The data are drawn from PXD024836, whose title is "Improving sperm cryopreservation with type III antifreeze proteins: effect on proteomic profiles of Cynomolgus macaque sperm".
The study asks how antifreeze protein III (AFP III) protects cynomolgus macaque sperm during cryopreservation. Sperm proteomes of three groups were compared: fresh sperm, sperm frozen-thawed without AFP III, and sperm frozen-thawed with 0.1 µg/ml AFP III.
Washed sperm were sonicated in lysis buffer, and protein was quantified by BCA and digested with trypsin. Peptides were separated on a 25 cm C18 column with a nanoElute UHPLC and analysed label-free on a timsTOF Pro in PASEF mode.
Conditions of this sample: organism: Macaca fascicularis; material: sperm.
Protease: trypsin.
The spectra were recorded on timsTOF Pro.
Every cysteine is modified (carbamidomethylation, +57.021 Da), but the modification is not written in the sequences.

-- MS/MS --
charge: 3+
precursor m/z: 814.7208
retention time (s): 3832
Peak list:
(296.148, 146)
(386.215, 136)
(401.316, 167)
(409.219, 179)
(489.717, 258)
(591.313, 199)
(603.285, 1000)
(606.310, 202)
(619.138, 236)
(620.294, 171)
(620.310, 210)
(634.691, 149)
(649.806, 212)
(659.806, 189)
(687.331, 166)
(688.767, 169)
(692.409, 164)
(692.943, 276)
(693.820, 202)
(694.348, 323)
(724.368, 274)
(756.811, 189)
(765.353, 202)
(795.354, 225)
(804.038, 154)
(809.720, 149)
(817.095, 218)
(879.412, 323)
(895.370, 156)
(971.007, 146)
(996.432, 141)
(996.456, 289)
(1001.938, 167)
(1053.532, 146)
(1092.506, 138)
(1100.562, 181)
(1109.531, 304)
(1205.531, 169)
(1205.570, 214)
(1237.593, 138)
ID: DMWAHLLELQPQTGESSSGISR (confidence 60%)
Precursor neutral mass: 2441.141 Da
Peak assignments: 606.310: y6 | 879.412: y9 +GES | 1205.570: y12 +PQT | 603.285: y12^2 | 996.456: b8 | 1109.531: b9 +L | 1237.593: b10 +Q | 489.717: b8-18^2